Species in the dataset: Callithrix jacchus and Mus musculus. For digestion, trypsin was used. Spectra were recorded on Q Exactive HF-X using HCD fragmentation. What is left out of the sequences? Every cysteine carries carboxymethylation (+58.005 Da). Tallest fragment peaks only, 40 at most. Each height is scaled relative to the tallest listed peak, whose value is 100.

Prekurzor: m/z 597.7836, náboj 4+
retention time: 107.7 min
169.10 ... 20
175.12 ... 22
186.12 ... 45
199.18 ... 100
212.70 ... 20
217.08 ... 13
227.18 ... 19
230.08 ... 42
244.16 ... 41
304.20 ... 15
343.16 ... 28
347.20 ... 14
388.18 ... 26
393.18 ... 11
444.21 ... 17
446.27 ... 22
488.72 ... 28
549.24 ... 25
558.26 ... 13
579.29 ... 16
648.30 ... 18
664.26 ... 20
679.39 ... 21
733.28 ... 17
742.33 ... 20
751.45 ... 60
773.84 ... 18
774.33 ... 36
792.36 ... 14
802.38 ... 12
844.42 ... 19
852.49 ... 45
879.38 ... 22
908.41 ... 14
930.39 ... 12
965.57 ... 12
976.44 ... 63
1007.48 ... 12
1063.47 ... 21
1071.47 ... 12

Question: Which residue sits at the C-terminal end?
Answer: Lysine, K.

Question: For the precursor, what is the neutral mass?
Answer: First m/z − 1.00728, then × 4: 2387.105 Da.

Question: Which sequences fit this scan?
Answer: GKSDPYHATTGPLSPSKDCGSPK (confident)

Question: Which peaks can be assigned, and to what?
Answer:
244.16	y_2 +PK
664.26	y_6
792.36	y_7 +K
879.38	y_8 +S
976.44	y_9 +P
488.72	y_9++
1063.47	y_10 +S
444.21	y_13+++ +GPL
802.38	y_16++ +ATT
186.12	b_2 +GK
388.18	b_4 +SD
648.30	b_6 +PY
393.18	b_7++ +H
558.26	b_11++
774.33	y_7-H2O
169.10	b_2-NH3
Likely also present: NDITPLHVASK, 2+, precursor 597.83. Ions: b_2 230.08, b_3 343.16, y_7 751.45, y_8 852.49, y_9 965.57